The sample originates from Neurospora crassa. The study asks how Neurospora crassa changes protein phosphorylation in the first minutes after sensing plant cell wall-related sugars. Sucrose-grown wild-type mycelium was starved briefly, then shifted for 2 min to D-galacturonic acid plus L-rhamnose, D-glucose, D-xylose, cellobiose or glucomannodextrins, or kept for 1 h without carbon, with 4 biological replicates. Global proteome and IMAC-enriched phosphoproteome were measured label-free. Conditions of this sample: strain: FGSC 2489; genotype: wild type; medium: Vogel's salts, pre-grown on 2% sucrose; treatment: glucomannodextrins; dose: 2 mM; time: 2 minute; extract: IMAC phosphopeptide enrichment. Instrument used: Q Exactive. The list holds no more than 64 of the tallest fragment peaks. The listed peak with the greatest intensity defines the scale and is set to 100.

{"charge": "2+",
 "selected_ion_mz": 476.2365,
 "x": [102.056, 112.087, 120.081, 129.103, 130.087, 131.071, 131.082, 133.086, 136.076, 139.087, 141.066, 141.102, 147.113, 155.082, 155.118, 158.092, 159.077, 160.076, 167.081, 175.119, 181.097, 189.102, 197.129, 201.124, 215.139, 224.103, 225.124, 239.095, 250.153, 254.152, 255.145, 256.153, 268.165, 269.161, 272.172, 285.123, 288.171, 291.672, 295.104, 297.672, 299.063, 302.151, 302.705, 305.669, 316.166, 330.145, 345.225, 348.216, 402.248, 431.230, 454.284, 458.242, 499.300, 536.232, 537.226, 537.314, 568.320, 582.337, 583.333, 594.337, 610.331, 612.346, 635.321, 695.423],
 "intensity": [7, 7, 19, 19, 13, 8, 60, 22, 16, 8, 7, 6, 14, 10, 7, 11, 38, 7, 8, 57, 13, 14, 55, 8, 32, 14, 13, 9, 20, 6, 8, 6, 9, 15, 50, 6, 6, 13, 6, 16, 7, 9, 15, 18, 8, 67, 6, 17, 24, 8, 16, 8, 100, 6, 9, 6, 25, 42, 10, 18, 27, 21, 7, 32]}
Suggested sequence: SALT[Phospho]PGGLR
Estimated probability: 0.99
Chemical formula: C37H67N12O15P | Theoretical neutral mass: 950.4586 Da | Error: -0.2 ppm | Explained intensity: 38% | Cleavages seen: 5 of 8 | Precursor neutral mass: 950.458 Da | Order not shown by the fragments: S1-A2, L3-T4, G7-L8
Marked peaks: 112.09: imm R-NH3, 131.08: a2, 141.07: b2-H2O, 158.09: y1-NH3, 159.08: b2, 175.12: y1, 250.15: y5++, 254.15: b3-H2O, 291.67: y6-H3PO4++, 345.23: y3, 348.22: y7-H3PO4++, 402.25: y4, 499.30: y5, 582.34: y6-H3PO4, 583.33: y6-H3PO4 iso1, 695.42: y7-H3PO4